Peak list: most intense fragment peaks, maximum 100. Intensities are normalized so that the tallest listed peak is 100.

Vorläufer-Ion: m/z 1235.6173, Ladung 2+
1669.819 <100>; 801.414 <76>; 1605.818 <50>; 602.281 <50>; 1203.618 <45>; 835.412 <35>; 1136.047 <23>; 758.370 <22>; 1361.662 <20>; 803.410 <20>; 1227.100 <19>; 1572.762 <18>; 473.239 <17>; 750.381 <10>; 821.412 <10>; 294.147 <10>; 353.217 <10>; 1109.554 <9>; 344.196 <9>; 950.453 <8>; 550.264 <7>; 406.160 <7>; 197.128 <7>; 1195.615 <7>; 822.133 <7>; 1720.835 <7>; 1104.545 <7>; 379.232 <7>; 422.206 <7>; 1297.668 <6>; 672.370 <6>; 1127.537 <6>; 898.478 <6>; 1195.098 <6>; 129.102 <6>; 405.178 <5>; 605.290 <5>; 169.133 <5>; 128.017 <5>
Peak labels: [(294.15, "y2+ +M[Oxidation]K"), (422.21, "y3+ +Q"), (550.26, "y4+ +Q"), (750.38, "y6+ +SL"), (821.41, "y7+ +A"), (950.45, "y8+ +E"), (1361.66, "y12+"), (1572.76, "y14+ +PN"), (1669.82, "y15+ +P"), (835.41, "y15++"), (1136.05, "y20++"), (672.37, "b6+"), (801.41, "b7+ +E"), (898.48, "b8+ +P"), (1109.55, "b10+ +PN"), (1720.84, "b16+"), (129.10, "y1-H2O+"), (405.18, "y3-NH3+"), (803.41, "y7-H2O+"), (1297.67, "y12-CH4SO+"), (1605.82, "y15-CH4SO+"), (1127.54, "y20-NH3++"), (379.23, "b4-NH3+"), (1203.62, "precursor-CH4SO++"), (1227.10, "precursor-NH3++"), (169.13, "int. PV-CO"), (197.13, "int. PV"), (344.20, "int. PVF"), (406.16, "int. FEE"), (473.24, "int. PVFE"), (602.28, "int. PVFEE")]
Match: AKPVFEEPPNPTNVEASLQQM[Oxidation]K
Match confidence: 99%
Molecular formula: C108H172N28O36S; Precursor mass error: -0.4 ppm; Bonds covered: 11 of 21; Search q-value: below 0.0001; Organism: Mus musculus; Observed mass: 2469.220 Da; Order not fixed by the main ion series: A1-K2, P3-E6, P9-N10, P11-V14, S17-L18, M21-K22

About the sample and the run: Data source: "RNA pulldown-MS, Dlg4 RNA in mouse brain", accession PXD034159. The sample under study is from Mus musculus. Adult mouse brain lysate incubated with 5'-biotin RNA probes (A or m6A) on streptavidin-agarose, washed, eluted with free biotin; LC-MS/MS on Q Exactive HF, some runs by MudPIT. Experimental condition: material: brain lysate; extract: RNA pulldown eluate (biotin elution). For digestion, trypsin was used. Instrument | Q Exactive HF.